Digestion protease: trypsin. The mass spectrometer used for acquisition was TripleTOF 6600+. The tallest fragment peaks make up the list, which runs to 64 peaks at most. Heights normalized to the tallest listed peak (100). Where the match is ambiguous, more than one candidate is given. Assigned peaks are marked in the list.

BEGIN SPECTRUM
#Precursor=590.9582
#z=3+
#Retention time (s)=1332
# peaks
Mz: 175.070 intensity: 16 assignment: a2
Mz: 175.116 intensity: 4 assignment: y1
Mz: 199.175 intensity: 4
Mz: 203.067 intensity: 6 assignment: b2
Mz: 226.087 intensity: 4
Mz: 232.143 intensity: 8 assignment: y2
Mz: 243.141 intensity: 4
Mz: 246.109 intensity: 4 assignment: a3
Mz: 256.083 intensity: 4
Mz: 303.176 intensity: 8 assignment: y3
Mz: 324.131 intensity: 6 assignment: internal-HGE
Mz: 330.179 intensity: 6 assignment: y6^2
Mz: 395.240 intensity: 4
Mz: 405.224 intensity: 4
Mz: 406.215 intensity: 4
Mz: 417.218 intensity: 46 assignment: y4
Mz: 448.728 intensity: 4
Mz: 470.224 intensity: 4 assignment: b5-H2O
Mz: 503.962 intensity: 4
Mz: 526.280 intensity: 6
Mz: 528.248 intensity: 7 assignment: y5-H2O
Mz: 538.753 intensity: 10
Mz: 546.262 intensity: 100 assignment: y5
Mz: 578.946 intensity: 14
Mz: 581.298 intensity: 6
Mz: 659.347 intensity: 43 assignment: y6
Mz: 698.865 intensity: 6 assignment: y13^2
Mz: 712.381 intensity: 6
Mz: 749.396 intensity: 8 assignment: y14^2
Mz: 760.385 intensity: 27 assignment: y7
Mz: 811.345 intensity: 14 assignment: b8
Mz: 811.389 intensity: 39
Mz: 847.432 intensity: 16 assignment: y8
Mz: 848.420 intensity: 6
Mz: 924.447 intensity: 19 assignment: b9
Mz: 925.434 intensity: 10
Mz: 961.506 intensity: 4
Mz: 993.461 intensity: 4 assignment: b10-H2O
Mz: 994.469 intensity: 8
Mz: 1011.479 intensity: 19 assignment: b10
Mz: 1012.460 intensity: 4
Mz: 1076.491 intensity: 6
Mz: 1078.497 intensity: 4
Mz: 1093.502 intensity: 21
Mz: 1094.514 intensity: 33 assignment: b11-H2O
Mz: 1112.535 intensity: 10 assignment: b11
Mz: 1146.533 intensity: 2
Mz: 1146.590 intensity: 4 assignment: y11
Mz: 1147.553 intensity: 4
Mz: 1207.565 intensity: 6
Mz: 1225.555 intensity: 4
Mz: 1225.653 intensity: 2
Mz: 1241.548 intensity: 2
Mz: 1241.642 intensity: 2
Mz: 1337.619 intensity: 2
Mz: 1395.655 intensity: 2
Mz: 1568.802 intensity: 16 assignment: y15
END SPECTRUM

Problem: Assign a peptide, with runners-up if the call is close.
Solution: DSATLHGEISTLENAGR
Estimated confidence: confident

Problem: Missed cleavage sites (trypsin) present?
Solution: Missed cleavages: none.

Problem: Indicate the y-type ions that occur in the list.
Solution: y1, y2, y3, y4, y5, y6, y7, y8, y11, y13, y14 and y15.